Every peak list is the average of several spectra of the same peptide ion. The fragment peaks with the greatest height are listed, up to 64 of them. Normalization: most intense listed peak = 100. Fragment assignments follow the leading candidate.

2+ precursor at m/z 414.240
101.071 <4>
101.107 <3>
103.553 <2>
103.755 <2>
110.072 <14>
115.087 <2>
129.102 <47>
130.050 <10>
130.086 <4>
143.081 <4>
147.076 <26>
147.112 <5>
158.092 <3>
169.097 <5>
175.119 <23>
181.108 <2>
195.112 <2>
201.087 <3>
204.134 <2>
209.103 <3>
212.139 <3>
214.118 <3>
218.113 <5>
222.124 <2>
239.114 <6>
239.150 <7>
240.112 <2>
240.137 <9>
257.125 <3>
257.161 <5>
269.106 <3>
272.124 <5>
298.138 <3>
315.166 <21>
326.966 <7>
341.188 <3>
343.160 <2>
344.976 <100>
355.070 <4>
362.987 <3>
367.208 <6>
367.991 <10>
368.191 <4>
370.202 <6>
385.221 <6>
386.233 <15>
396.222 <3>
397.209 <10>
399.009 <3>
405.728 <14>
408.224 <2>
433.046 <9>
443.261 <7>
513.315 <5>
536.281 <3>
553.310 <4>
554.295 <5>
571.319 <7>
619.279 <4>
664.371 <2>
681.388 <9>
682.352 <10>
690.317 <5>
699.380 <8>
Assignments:
101.071 immonium Q
101.107 a1+
130.050 y1-NH3+
147.076 y1+
201.087 y2-NH3+
218.113 y2+
239.150 b2-H2O+
240.137 b2-NH3+
257.161 b2+
298.138 y3-NH3+
315.166 y3+
367.208 b3-H2O+
368.191 b3-NH3+
385.221 b3+
405.728 precursor-NH3++
443.261 y4+
513.315 b4+
554.295 y5-NH3+
571.319 y5+
664.371 b6-NH3+
682.352 y6-NH3+
699.380 y6+
Best hit: KQQKPAQ - 0.99
Mods: none; Molecular formula: C35H62N12O11; Theoretical neutral mass: 826.4661 Da; Share of listed intensity explained: 33%; Protein: D-glycero-beta-D-manno-heptose-1,7-bisphosphate 7-phosphatase (gmhB, P63228); Position in protein: 185-191; Organism: Escherichia coli; Order not shown by the fragments: none

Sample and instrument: The sample was sourced from Escherichia coli. Fragmentation: HCD.